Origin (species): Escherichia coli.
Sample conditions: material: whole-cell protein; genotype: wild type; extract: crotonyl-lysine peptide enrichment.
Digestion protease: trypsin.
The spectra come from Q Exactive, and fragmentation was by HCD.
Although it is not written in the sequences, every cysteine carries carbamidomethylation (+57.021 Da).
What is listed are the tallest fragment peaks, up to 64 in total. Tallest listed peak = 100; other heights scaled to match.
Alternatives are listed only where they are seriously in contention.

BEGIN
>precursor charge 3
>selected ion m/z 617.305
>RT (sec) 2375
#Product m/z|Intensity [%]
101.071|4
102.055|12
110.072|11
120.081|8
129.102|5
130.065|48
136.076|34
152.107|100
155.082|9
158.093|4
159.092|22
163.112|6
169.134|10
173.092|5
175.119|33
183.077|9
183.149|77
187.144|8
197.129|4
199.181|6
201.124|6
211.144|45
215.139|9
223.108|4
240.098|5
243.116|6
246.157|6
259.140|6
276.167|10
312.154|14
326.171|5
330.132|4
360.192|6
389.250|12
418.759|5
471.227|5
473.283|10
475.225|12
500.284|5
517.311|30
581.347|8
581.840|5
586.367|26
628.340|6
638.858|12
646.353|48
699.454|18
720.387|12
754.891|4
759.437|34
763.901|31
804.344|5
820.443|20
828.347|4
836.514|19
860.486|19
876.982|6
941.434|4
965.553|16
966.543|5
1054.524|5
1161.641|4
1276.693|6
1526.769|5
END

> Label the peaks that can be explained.
y1 +R at 175.119, y2 +T at 276.167, y3 +I at 389.250, y4 +Q at 517.311, y5 +E at 646.353, y6 +I at 759.437, y7 +T at 860.486, b3 +EAE at 330.132, b6 +YK(cr)D at 804.344, y1-NH3 at 158.093, y2-NH3 at 259.140, y4-NH3 at 500.284, y5-H2O at 628.340, b2-H2O at 183.077, a1 at 102.055, a2 at 173.092, imm. Q at 101.071, imm. Y at 136.076, imm. W at 159.092

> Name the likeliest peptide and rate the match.
EAEYK(cr)DWTIEQITR
How sure: 99%
Also possible: n/a

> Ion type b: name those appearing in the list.
b3 and b6.

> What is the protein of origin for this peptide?
Tryptophanase (tnaA, Q8XB34), residues 242 to 255.